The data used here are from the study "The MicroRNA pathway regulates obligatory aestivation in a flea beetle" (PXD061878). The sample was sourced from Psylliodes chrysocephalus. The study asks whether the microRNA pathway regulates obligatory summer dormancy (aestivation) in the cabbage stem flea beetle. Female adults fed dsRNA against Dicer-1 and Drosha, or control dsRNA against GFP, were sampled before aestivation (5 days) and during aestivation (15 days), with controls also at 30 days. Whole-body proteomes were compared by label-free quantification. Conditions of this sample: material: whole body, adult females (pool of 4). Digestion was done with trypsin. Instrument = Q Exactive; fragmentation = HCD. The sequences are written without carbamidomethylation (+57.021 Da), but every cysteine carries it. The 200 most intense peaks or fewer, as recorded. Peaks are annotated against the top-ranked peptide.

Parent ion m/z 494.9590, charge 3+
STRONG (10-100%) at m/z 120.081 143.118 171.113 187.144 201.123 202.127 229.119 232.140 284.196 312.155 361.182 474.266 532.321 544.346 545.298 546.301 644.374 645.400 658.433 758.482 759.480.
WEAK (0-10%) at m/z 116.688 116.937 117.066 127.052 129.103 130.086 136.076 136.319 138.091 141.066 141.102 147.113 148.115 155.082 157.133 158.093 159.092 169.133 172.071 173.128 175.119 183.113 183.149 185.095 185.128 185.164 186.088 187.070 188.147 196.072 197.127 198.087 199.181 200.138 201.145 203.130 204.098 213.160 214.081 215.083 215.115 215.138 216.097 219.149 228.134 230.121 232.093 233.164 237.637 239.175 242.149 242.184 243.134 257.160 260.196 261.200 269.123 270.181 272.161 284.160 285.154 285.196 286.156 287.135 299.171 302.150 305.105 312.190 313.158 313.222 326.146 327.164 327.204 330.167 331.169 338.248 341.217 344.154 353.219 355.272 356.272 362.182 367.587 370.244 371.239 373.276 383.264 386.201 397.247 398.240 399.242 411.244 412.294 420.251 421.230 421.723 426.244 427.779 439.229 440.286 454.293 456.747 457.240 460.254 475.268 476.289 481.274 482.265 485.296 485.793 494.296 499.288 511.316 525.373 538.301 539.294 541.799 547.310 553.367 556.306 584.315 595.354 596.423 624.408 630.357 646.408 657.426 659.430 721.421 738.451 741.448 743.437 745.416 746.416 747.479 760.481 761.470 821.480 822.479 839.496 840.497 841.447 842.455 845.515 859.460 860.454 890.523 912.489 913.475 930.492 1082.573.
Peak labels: 175.119 is y1 +R, 232.140 is y2 +G, 361.182 is y3 +E, 474.266 is y4 +I, 237.637 is y4++, 545.298 is y5 +A, 644.374 is y6 +V, 745.416 is y7 +T, 859.460 is y8 +N, 930.492 is y9 +A, 171.113 is b2 +LG, 284.196 is b3 +L, 383.264 is b4 +V, 440.286 is b5 +G, 553.367 is b6 +L, 624.408 is b7 +A, 738.451 is b8 +N, 839.496 is b9 +T, 158.093 is y1-NH3, 215.115 is y2-NH3, 344.154 is y3-NH3, 457.240 is y4-NH3, 841.447 is y8-H2O, 421.230 is y8-H2O++, 421.723 is y8-NH3++, 912.489 is y9-H2O, 913.475 is y9-NH3, 456.747 is y9-H2O++, 541.799 is y11-H2O++, 721.421 is b8-NH3, 821.480 is b9-H2O, 143.118 is a2, 355.272 is a4, 412.294 is a5, 525.373 is a6, 242.149 is int. GLA, 269.123 is int. ANT-H2O, 270.181 is int. GLV, 272.161 is int. TVA, 287.135 is int. ANT, 299.171 is int. LAN, 327.204 is int. GLVG, 341.217 is int. VGLA, 386.201 is int. ANTV, 356.272 is a4 isotope, 362.182 is y3 isotope, 475.268 is y4 isotope, 546.301 is y5 isotope, 746.416 is y7 isotope, 822.479 is b9-H2O isotope, 840.497 is b9 isotope, 842.455 is y8-H2O isotope
Leading candidate: LGLVGLANTVAIEGR
How sure: 99%
Also possible: none
Calculated mass: 1481.8566 Da; Precursor mass error: -0.9 ppm; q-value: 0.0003; Source protein: Peroxisomal multifunctional enzyme type 2 (PSYICH_LOCUS8535, A0A9P0GF57); Position in protein: 168-182; Order taken from the database: L1-G2